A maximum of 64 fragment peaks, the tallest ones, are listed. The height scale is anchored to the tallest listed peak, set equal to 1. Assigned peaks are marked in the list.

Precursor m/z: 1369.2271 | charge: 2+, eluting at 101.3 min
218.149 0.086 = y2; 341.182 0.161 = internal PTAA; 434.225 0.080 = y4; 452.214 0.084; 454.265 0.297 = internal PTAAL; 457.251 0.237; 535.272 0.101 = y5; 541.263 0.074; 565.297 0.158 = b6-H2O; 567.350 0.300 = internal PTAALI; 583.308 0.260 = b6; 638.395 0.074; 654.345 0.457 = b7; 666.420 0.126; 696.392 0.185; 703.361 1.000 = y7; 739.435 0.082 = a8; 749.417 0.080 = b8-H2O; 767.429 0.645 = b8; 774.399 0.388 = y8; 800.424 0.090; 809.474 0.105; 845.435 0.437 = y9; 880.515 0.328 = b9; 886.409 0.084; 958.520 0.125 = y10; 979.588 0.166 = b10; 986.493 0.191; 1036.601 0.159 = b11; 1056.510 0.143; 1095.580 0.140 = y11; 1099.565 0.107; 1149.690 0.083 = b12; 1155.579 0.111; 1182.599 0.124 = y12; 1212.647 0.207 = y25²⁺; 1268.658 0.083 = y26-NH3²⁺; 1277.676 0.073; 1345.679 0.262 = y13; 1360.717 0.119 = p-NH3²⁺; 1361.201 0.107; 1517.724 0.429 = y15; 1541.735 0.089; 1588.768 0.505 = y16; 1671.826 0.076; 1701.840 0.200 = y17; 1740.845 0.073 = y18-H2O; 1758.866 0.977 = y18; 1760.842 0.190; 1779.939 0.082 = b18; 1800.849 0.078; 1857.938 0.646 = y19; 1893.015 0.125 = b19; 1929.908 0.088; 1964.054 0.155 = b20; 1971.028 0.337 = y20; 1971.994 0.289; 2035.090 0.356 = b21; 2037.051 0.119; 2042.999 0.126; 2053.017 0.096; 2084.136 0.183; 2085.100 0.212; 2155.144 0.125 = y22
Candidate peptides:
#1 LAEPTAALIVGLAGDYSHIAAPATTDAK (prob. 99%)
PTMs: none | Elemental formula: C122H197N31O40 | Monoisotopic mass: 2736.4334 Da | Matched intensity: 76% | Bond coverage: 19 of 27 | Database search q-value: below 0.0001 | Protein: Electron transfer flavoprotein subunit alpha (etfA, P38974) | Species: Paracoccus denitrificans | Measured neutral mass: 2736.440 Da

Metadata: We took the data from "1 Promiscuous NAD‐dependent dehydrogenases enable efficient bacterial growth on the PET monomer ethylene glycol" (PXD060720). The biological material was derived from Paracoccus denitrificans SD1. Experimental condition: material: cells. Protein digestion was performed with trypsin. Run on Orbitrap Exploris 480, fragmented with HCD.